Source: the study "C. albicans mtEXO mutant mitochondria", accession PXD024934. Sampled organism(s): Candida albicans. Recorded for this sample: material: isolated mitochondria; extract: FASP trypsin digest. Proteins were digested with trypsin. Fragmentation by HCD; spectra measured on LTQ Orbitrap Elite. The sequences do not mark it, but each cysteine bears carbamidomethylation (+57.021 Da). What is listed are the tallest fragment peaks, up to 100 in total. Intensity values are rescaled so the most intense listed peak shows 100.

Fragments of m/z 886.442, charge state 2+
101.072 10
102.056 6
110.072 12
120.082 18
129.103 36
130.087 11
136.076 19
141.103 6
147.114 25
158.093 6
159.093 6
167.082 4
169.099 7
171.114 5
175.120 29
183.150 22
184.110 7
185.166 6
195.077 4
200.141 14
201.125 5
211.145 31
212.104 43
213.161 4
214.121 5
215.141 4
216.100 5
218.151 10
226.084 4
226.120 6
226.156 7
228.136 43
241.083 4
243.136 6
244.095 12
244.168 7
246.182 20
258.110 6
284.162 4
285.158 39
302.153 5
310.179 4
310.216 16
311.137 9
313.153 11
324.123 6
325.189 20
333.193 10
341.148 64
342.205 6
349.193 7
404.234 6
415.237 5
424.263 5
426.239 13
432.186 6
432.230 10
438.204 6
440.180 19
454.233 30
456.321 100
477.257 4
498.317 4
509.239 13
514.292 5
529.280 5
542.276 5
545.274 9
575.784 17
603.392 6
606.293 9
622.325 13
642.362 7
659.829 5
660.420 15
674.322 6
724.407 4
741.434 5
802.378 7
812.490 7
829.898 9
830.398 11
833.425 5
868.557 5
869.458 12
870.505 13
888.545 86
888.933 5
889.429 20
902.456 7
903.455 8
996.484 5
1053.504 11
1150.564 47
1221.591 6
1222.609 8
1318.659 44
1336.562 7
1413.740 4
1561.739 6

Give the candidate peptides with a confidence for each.
IPNEPAPGYNIEQMAK (high, 99%)

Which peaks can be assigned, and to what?
101.07 is Q immonium; 102.06 is E immonium; 129.10 is y1-H2O; 130.09 is y1-NH3; 136.08 is Y immonium; 147.11 is y1; 183.15 is a2; 200.14 is y2-H2O; 201.13 is y2-NH3; 211.15 is b2; 218.15 is y2; 226.12 is internal APG; 325.19 is b3; 341.15 is internal PNE; 349.19 is y3; 426.24 is a4; 438.20 is internal PNEP; 454.23 is b4; 477.26 is y4; 509.24 is internal PNEPA; 545.27 is internal PGYNI; 575.78 is y10^2; 606.29 is y5; 622.33 is b6; 659.83 is y12^2; 674.32 is internal PGYNIE; 829.90 is y15^2; 830.40 is y15^2 13C; 833.43 is y7; 996.48 is y8; 1053.50 is b10; 1150.56 is y10; 1221.59 is y11; 1318.66 is y12; 1561.74 is y14